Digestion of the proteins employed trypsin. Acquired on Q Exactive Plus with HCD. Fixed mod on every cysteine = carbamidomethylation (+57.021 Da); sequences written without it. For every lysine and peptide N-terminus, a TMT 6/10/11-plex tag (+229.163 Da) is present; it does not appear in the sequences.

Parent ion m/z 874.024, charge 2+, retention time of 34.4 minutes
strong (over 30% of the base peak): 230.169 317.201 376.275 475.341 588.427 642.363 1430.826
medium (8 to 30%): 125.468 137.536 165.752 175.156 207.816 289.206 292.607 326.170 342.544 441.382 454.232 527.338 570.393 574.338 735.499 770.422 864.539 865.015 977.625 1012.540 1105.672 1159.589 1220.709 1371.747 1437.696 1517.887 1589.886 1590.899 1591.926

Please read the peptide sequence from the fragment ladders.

A neutral mass of 1746.033 Da follows from the precursor at m/z 874.024 with charge 2+.

y series, read from the C-terminus, beginning at water plus a proton (19.018):
y1 376.275: +357.257 = K(+229.16)
y2 475.341: +99.066 = V
y3 588.427: +113.086 = L/I
y4 735.499: +147.072 = F
y5 864.539: +129.040 = E
y6 977.625: +113.086 = L/I
y7 1105.672: +128.047 = Q
y8 1220.709: +115.037 = D
y10 1430.826: +210.117 = a gap that may be L/I + P (this step gives no order)
End of the y ladder to MH+: 316.21 = S with the terminal +229.16

The b series is read from the N-terminus and starts from a proton (1.007):
b1 317.201: +316.194 = S with the terminal +229.16
b3 527.338: +210.137 = a gap that may be L/I + P (this step gives no order)
b4 642.363: +115.025 = D
b5 770.422: +128.059 = Q
b7 1012.540: +242.118 = a gap that may be E + L/I, or N + Q (this step gives no order)
b(n) 1371.747: +359.207 = an unresolved gap
From the final b ion to the full peptide (MH+, water subtracted): 357.28 = K(+229.16)

From these steps alone: S<210.137>DQLEFLVK. Leu and Ile weigh the same, so both are written L.

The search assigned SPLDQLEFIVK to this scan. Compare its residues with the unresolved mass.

210.137 Da is PL, whose residues add up to 210.137.
Whole peptide: calculated 1746.033 Da, measured 1746.033.

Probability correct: 99%
Fragment annotation:
- intact tag, 230.169
- a1, 289.206
- b1, 317.201
- internal PLD, 326.170
- y1, 376.275
- internal PLDQ, 454.232
- y2, 475.341
- b3, 527.338
- y3, 588.427
- b4, 642.363
- y4, 735.499
- b5, 770.422
- y5, 864.539
- parent-H2O++, 865.015
- y6, 977.625
- b7, 1012.540
- y7, 1105.672
- y8, 1220.709
- b10, 1371.747
- y10, 1430.826